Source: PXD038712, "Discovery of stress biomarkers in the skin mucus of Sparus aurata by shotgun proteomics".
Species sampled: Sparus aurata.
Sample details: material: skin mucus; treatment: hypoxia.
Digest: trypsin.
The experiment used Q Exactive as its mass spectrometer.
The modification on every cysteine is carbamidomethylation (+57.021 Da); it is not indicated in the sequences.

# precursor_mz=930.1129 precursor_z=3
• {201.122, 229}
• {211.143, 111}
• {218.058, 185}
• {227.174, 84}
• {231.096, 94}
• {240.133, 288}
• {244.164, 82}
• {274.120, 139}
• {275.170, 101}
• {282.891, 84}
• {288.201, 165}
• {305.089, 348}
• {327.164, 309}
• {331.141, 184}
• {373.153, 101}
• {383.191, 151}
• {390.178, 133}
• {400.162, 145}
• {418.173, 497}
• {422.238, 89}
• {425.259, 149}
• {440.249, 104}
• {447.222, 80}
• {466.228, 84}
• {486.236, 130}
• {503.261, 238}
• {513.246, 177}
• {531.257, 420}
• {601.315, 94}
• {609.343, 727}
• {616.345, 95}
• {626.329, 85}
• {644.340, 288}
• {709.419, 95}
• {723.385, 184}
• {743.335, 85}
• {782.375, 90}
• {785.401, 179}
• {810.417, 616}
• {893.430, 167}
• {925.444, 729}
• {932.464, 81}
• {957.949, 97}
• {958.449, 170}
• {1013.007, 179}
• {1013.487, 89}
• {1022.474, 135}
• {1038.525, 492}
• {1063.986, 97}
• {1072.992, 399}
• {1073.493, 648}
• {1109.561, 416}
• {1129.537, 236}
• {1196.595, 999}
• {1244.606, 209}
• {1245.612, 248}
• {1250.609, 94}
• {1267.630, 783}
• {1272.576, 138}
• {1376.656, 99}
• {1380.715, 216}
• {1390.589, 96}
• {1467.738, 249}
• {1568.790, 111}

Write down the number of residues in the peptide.
Its length is 26 residues.

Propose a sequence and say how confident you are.
1. LSGCLITEEGCTSLASALDSNPSHLR	99%

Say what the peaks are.
201.122 [b2] | 218.058 [int(GC)] | 227.174 [int(LI)] | 231.096 [int(TE)] | 240.133 [b3-H2O] | 274.120 [int(CL)] | 288.201 [y2] | 305.089 [int(SGC)] | 331.141 [int(GCL)] | 390.178 [a4] | 400.162 [b4-H2O] | 418.173 [b4] | 425.259 [y3] | 503.261 [a5] | 513.246 [b5-H2O] | 531.257 [b5] | 609.343 [y5] | 616.345 [a6] | 626.329 [b6-H2O] | 644.340 [b6] | 723.385 [y6] | 810.417 [y7] | 893.430 [y17^2] | 925.444 [y8] | 957.949 [y18^2] | 958.449 [y18^2 M+1] | 1022.474 [y19^2] | 1038.525 [y9] | 1063.986 [y20-H2O^2] | 1072.992 [y20^2] | 1073.493 [y20^2 M+1] | 1109.561 [y10] | 1129.537 [y21^2] | 1196.595 [y11] | 1250.609 [y12-NH3] | 1267.630 [y12] | 1380.715 [y13] | 1390.589 [b13-H2O] | 1467.738 [y14] | 1568.790 [y15]

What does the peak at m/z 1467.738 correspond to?
m/z 1467.738 is y14: the last 14 residues (SLASALDSNPSHLR), charge 1+.

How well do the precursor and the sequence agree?
With a calculated m/z of 930.1129, the error comes to 0.0 ppm.

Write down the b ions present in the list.
b2, b4, b5 and b6.

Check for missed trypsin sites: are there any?
None present.